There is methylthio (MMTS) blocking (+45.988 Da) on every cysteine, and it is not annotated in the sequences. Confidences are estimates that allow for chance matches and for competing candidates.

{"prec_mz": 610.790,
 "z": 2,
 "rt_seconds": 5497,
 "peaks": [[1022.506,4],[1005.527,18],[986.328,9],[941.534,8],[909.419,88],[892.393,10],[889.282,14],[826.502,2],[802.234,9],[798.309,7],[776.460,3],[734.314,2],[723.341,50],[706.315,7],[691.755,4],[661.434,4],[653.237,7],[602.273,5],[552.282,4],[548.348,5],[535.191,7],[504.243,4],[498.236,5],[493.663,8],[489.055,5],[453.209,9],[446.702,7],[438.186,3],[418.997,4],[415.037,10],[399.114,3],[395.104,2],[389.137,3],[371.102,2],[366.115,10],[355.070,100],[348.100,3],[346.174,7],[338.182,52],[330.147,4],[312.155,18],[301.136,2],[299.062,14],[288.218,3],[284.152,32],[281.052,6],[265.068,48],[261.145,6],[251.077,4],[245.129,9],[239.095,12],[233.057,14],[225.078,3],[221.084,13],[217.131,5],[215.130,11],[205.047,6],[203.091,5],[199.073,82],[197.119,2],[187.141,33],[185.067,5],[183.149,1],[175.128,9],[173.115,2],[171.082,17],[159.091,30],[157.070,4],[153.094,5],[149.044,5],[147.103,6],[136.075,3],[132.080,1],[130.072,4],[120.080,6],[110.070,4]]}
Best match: [Delta:H(2)C(2)]-DGIWNGVDYR [0.85]
Explained intensity: 40% | Backbone bonds with an ion: 6 of 9 | Neutral mass: 1219.565 Da
Marked peaks:
y7: 909.419
b2: 199.073
y2: 338.182
y6: 723.341
imm. W: 159.091
b3: 312.155
y7-NH3: 892.393
y3: 453.209
y7-NH3²⁺: 446.702
y6-NH3: 706.315
parent-NH3²⁺: 602.273
b4: 498.236
y8: 1022.506
y4: 552.282
imm. Y: 136.075

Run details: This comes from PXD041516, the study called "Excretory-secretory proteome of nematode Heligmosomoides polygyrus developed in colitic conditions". Organism of origin: Heligmosomoides polygyrus bakeri. The study compares the excretory-secretory proteins of Heligmosomoides polygyrus bakeri fourth-stage larvae, males and females, that developed in mice with dextran sulphate sodium-induced colitis or in untreated control mice. Larvae were collected six days after infection, cultured by sex, and their secreted proteins identified by LC-MS/MS. The sample: material: excretory-secretory products; time: L4 stage (6 days post infection). Protease used: trypsin. The experiment used LTQ Orbitrap Elite as its mass spectrometer.